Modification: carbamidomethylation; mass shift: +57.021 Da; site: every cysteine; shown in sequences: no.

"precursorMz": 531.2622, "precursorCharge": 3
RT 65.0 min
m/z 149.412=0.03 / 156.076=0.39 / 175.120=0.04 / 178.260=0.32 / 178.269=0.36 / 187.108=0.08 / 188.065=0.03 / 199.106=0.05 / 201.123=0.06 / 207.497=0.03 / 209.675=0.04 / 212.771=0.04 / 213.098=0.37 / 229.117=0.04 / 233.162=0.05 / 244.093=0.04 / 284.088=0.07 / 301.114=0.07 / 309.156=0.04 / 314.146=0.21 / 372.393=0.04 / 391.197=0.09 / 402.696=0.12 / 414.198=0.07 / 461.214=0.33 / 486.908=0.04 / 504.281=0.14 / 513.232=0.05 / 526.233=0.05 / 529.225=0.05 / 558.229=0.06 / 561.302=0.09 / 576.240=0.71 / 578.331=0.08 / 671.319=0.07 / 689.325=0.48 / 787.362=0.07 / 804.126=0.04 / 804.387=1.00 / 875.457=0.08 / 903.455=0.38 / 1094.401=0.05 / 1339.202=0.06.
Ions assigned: y8 (804.387); b6 (689.325); y9 (903.455); y8²⁺ (402.696); y8-NH3 (787.362); y1 (175.120)
Putative IDs: {"M[Oxidation]DDIVVVAQGSQASR": "toss-up"}

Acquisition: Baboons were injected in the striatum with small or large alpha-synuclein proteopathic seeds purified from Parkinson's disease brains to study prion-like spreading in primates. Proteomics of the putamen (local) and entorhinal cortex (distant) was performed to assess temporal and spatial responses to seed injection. The sample: organism: Papio (baboon). The protease here was trypsin. Acquisition details: instrument Orbitrap Fusion Lumos, fragmentation HCD.